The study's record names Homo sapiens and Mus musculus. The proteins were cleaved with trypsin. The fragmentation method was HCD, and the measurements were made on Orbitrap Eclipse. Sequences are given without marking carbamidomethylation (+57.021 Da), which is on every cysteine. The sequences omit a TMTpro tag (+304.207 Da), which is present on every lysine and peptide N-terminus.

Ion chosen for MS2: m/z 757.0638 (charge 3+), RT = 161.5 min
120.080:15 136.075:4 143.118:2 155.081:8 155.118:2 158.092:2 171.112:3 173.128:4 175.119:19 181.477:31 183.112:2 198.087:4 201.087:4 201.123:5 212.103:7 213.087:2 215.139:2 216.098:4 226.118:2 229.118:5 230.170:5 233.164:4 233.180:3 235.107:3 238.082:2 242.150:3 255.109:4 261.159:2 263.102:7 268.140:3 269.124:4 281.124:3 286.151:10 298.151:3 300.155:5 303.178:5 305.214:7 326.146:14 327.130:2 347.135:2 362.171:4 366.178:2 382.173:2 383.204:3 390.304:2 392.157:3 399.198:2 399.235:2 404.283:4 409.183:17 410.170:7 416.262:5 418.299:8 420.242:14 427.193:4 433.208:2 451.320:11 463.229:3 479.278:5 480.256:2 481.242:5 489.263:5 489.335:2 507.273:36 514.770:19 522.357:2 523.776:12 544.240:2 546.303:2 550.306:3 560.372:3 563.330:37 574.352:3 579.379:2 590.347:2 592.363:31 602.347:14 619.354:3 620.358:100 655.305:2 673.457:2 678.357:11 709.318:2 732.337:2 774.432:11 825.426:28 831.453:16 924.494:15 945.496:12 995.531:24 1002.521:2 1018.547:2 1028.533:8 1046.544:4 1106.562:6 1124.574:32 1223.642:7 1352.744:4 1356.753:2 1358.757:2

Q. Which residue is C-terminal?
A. The residue is arginine (R).

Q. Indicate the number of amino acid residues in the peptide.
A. Residue count: 18.

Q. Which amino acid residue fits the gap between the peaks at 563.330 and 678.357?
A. Taking the difference yields 115.027, in agreement with aspartate (D), residue mass 115.027.

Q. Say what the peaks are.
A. y1 +R 175.12, y2 +Q 303.18, y3 +I 416.26, y4 +F 563.33, y5 +D 678.36, y6 +F 825.43, y7 +V 924.49, y8 +A 995.53, y9 +E 1124.57, y10 +V 1223.64, b1 +D 420.24, b2 +S 507.27, b3 +L 620.36, b5 +PG 774.43, b6 +G 831.45, b7 +N 945.50, b8 +T 1046.54, y1-17 158.09, y2-17 286.15, y3-17 399.24, y4-17 546.30, y9-18 1106.56, b2-18 489.26, b3-18 602.35, b8-18 1028.53, a2 479.28, a3 592.36, a8 1018.55, internal-AV-28 143.12, internal-PG 155.08, internal-AV 171.11, internal-SL-28 173.13, internal-SL-18 183.11, internal-NT-18 198.09, internal-EA 201.09, internal-SL 201.12, internal-PGG 212.10, internal-NT 216.10, internal-VE 229.12, internal-FI-28 233.16, internal-FD-28 235.11, internal-IQ 242.15, internal-FI 261.16, internal-FD 263.10, internal-VEA 300.16, internal-PGGN 326.15, internal-VFD 362.17, internal-FDF 410.17, internal-PGGNT 427.19, internal-AVFD 433.21, immonium F 120.08, whole tag 305.21

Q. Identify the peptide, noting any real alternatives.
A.
1. DSLPGGNTVEAVFDFIQR (99%)

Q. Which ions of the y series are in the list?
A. y1, y2, y3, y4, y5, y6, y7, y8, y9 and y10.